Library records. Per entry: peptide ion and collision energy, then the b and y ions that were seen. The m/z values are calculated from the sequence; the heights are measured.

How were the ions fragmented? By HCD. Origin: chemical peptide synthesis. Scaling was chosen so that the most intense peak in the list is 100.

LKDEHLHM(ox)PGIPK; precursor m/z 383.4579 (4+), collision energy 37
122.586; 1 [y2++] / 147.113; 29 [y1] / 242.186; 5 [b2] /
244.166; 100 [y2] / 256.166; 5 [y5++] / 291.824; 3 [b7+++] /
312.161; 1 [b5++] / 340.836; 5 [b8+++] / 357.213; 5 [b3] /
357.250; 3 [y3] / 392.206; 1 [y10+++] / 414.271; 5 [y4] /
437.233; 17 [b7++] / 486.256; 1 [b4] / 510.750; 9 [b8++] /
511.324; 11 [y5] / 587.787; 1 [b10++] / 623.315; 13 [b5] /
736.399; 9 [b6] / 873.458; 3 [b7]

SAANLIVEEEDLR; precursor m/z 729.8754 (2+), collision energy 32
159.076; 21 [b2] / 175.119; 6 [y1] / 230.114; 10 [b3] /
288.203; 38 [y2] / 344.156; 18 [b4] / 403.230; 5 [y3] /
445.217; 1 [y7++] / 457.241; 28 [b5] / 532.273; 7 [y4] /
570.325; 4 [b6] / 661.315; 14 [y5] / 669.393; 1 [b7] /
790.358; 33 [y6] / 798.436; 1 [b8] / 889.426; 100 [y7] /
1002.510; 71 [y8] / 1115.594; 16 [y9] / 1229.637; 8 [y10] /
1284.632; 1 [b12] / 1300.674; 3 [y11]

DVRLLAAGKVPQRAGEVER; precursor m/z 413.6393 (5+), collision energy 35
175.119; 18 [y1] / 186.106; 2 [b3++] / 215.103; 1 [b2] /
242.648; 1 [b4++] / 304.162; 2 [y2] / 334.708; 1 [b6++] /
347.853; 3 [y9+++] / 371.204; 26 [b3] / 380.876; 1 [y10+++] /
403.230; 4 [y3] / 408.720; 1 [y7++] / 423.574; 1 [y11+++] /
442.581; 5 [y12+++] / 466.260; 12 [y13+++] / 472.749; 3 [y8++] /
484.288; 22 [b4] / 489.939; 10 [y14+++] / 521.275; 100 [y9++] /
532.273; 1 [y4] / 570.810; 32 [y10++] / 589.294; 1 [y5] /
597.372; 6 [b5] / 634.857; 4 [y11++] / 660.331; 2 [y6] /
663.368; 20 [y12++] / 668.409; 1 [b6] / 698.886; 5 [y13++] /
734.405; 1 [y14++]

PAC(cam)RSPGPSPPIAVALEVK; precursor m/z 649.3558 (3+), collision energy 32
147.113; 21 [y1] / 169.097; 9 [b2] / 246.181; 20 [y2] /
329.128; 3 [b3] / 363.671; 14 [b7++] / 375.224; 5 [y3] /
412.198; 14 [b8++] / 455.714; 38 [b9++] / 470.297; 18 [y9++] /
485.229; 4 [b4] / 488.308; 6 [y4] / 504.240; 30 [b10++] /
518.824; 100 [y10++] / 552.766; 10 [b11++] / 572.261; 9 [b5] /
609.308; 7 [b12++] / 644.827; 22 [b13++] / 658.413; 9 [y6] /
726.335; 31 [b7] / 729.451; 20 [y7] / 729.880; 10 [b15++] /
786.422; 3 [b16++] / 842.535; 14 [y8] / 889.485; 16 [y17++] /
910.420; 70 [b9] / 925.004; 16 [y18++] / 939.587; 65 [y9] /
1036.640; 29 [y10] / 1123.672; 8 [y11]

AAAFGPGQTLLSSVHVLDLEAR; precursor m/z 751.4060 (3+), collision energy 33
143.081; 62 [b2] / 175.119; 20 [y1] / 214.119; 100 [b3] /
246.156; 35 [y2] / 361.187; 6 [b4] / 418.208; 10 [b5] /
476.764; 21 [y8++] / 488.283; 37 [y4] / 526.298; 8 [y9++] /
603.310; 19 [y5] / 613.330; 25 [y11++] / 669.872; 20 [y12++] /
716.394; 49 [y6] / 726.414; 17 [y13++] / 776.938; 46 [y14++] /
815.462; 36 [y7] / 840.968; 13 [y15++] / 869.478; 29 [y16++] /
918.005; 70 [y17++] / 939.510; 6 [b19++] / 946.515; 73 [y18++] /
952.521; 41 [y8] / 1020.050; 18 [y19++] / 1051.589; 16 [y9] /
1055.568; 8 [y20++] / 1138.621; 26 [y10] / 1225.654; 58 [y11] /
1338.738; 38 [y12] / 1451.822; 15 [y13] / 1552.869; 9 [y14]

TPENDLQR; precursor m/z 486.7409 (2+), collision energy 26
175.119; 5 [y1] / 199.108; 11 [b2] / 303.178; 5 [y2] /
328.150; 4 [b3] / 387.691; 1 [y6++] / 416.262; 7 [y3] /
436.217; 100 [y7++] / 442.193; 1 [b4] / 531.289; 6 [y4] /
557.220; 2 [b5] / 645.331; 18 [y5] / 670.304; 1 [b6] /
774.374; 27 [y6] / 798.363; 1 [b7] / 871.427; 7 [y7]

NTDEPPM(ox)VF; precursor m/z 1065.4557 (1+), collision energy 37
166.086; 15 [y1] / 216.098; 37 [b2] / 265.155; 14 [y2] /
331.125; 15 [b3] / 412.190; 14 [y3] / 509.243; 56 [y4] /
606.296; 100 [y5]

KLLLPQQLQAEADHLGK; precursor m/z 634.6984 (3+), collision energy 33
147.113; 100 [y1] / 204.134; 29 [y2] / 347.237; 22 [b6++] /
355.270; 24 [b3] / 411.266; 24 [b7++] / 454.277; 32 [y4] /
468.354; 84 [b4] / 569.304; 21 [y5] / 640.341; 42 [y6] /
693.466; 34 [b6] / 717.870; 86 [y13++] / 769.384; 63 [y7] /
774.412; 22 [y14++] / 793.438; 21 [b14++] / 821.524; 53 [b7] /
840.421; 83 [y8] / 934.608; 26 [b8] / 968.480; 62 [y9] /
1081.564; 21 [y10]

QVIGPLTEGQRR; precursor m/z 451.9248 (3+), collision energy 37
175.119; 100 [y1] / 228.134; 4 [b2] / 373.699; 6 [y6++] /
430.241; 10 [y7++] / 478.767; 35 [y8++] / 507.278; 78 [y9++] /
516.300; 21 [y4] / 563.820; 41 [y10++] / 613.354; 5 [y11++] /
746.390; 5 [y6]

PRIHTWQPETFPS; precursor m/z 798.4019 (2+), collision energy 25
203.103; 100 [y2] / 254.161; 4 [b2] / 350.171; 40 [y3] /
367.245; 2 [b3] / 451.219; 2 [y4] / 460.248; 8 [b7++] /
504.304; 10 [b4] / 573.296; 13 [b9++] / 605.352; 4 [b5] /
623.820; 40 [b10++] / 677.314; 26 [y6] / 697.354; 54 [b11++] /
745.881; 10 [b12++] / 791.431; 17 [b6] / 805.373; 4 [y7] /
919.490; 71 [b7] / 991.452; 1 [y8] / 1145.585; 13 [b9] /
1393.701; 53 [b11]

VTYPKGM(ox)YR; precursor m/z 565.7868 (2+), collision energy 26
175.119; 2 [y1] / 201.123; 14 [b2] / 335.671; 5 [y5++] /
338.182; 1 [y2] / 364.187; 2 [b3] / 384.197; 62 [y6++] /
465.729; 81 [y7++] / 516.253; 30 [y8++] / 542.239; 12 [y4] /
589.334; 1 [b5] / 670.334; 8 [y5] / 767.387; 100 [y6] /
930.450; 21 [y7] / 956.455; 1 [b8] / 1031.498; 3 [y8]